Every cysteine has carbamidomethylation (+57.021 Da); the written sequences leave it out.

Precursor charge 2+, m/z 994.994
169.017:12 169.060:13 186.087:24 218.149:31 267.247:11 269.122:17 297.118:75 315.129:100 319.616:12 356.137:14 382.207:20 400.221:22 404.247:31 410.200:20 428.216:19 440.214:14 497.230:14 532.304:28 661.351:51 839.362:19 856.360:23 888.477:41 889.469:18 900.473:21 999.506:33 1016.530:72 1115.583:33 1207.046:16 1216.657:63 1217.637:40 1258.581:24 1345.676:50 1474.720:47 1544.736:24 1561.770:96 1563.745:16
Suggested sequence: EGQISEETVQNIEQSVAK (prob. 0.99)
Mods: none
Monoisotopic mass: 1987.9698 Da
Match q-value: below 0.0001
Protein: 2-oxoglutarate dehydrogenase E1 component (sucA, A0ABM5LXN8)
Location: 499-516
Protein's organism: Bacillus atrophaeus
Observed mass: 1987.973 Da
Ion assignments: 169.060 [b2-18], 186.087 [internal-GQ], 218.149 [y2], 297.118 [b3-18], 315.129 [b3], 404.247 [y4], 410.200 [b4-18], 428.216 [b4], 497.230 [b5-18], 532.304 [y5], 661.351 [y6], 856.360 [b8-18], 888.477 [y8], 999.506 [y9-17], 1016.530 [y9], 1216.657 [y11], 1345.676 [y12], 1474.720 [y13], 1544.736 [y14-17], 1561.770 [y14]

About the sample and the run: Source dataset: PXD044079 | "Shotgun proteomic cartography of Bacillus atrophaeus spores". Source organism: Bacillus atrophaeus ATCC 9372. Recorded for this sample: strain: ATCC 9372; material: spores; extract: SDS-PAGE single band, trypsin digest. For digestion, trypsin was used. The experiment used Q Exactive HF as its mass spectrometer.